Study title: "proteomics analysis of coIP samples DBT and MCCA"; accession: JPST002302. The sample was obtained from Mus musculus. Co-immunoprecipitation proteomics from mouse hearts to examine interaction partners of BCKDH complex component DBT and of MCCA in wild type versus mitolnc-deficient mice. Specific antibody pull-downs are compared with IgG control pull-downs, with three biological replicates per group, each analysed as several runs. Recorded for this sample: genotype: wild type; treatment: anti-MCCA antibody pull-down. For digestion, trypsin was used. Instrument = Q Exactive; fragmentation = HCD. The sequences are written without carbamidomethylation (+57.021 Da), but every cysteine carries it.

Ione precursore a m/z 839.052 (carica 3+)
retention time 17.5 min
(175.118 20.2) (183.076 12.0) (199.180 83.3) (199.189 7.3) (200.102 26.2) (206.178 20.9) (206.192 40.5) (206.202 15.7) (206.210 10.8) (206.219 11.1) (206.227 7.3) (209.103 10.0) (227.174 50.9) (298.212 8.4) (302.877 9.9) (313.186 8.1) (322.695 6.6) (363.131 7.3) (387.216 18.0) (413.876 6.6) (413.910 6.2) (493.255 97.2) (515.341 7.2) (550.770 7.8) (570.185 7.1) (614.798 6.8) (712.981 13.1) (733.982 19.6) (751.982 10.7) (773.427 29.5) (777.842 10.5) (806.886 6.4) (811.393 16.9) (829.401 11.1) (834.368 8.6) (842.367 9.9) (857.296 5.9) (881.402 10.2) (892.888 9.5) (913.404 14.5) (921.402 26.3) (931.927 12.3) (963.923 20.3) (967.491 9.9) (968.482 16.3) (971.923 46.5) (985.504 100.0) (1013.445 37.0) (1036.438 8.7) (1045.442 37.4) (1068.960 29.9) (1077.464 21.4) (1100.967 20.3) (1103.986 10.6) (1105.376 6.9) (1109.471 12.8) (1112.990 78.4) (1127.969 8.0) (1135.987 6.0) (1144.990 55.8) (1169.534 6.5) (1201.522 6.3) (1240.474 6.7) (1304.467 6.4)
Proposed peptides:
1) ILAQM[Oxidation]TGTEYM[Dioxidation]QDPDEEALRR (prob. 90%)
Modifications: oxidation on M5 and dioxidation on M11 | Theoretical neutral mass: 2514.1367 Da | Explained intensity: 68% | Cleavages seen: 16 of 20 | Protein match: LIM domain-binding protein 3 (Ldb3, Q9JKS4) | Species: Mus musculus | Measured neutral mass: 2514.134 Da
Peak identities:
  175.118 y1
  199.180 a2
  200.102 int AQ
  227.174 b2
  298.212 b3
  313.186 int LAQ
  322.695 y5²⁺
  387.216 y6²⁺
  493.255 y8²⁺
  515.341 y4
  550.770 y9²⁺
  570.185 int YM[Dioxidation]QD
  614.798 y10²⁺
  773.427 y6
  777.842 y12²⁺
  842.367 y13²⁺
  892.888 y14²⁺
  921.402 y15²⁺
  967.491 y8-H2O
  968.482 y8-NH3
  971.923 y16²⁺
  985.504 y8
  1013.445 y17-CH4SO²⁺
  1036.438 y17-H2O²⁺
  1045.442 y17²⁺
  1100.967 y18-NH3²⁺
  1109.471 y18²⁺
  1112.990 y19-CH4SO²⁺
  1135.987 y19-H2O²⁺
  1144.990 y19²⁺
  1169.534 y20-CH4SO²⁺
  1201.522 y20²⁺